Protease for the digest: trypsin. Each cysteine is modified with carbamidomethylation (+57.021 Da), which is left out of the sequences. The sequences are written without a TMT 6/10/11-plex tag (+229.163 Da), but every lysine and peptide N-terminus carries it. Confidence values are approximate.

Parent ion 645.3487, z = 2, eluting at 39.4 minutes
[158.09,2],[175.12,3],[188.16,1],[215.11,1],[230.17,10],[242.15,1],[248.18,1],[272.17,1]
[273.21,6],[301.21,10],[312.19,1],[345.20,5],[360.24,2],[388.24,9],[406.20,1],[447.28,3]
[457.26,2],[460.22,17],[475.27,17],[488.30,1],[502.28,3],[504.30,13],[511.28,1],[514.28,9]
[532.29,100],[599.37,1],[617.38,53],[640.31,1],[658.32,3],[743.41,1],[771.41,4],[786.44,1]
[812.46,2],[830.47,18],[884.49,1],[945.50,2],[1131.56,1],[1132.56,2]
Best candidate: DDPTLLSSGR
Reliability: 0.99
PTMs: only the fixed ones; Calculated mass: 1288.6826 Da; Precursor mass error: +0.2 ppm; Source protein: Protein-L-isoaspartate(D-aspartate) O-methyltransferase (PCMT1, P22061); Protein's organism: Homo sapiens; Observed mass: 1288.683 Da
Peak assignments:
158.09: y1-NH3
175.12: y1
215.11: y2-NH3
230.17: whole tag
345.20: b1
406.20: y4
460.22: b2
640.31: b4-H2O
658.32: b4
743.41: a5
771.41: b5
812.46: y8-H2O
830.47: y8
884.49: b6
945.50: y9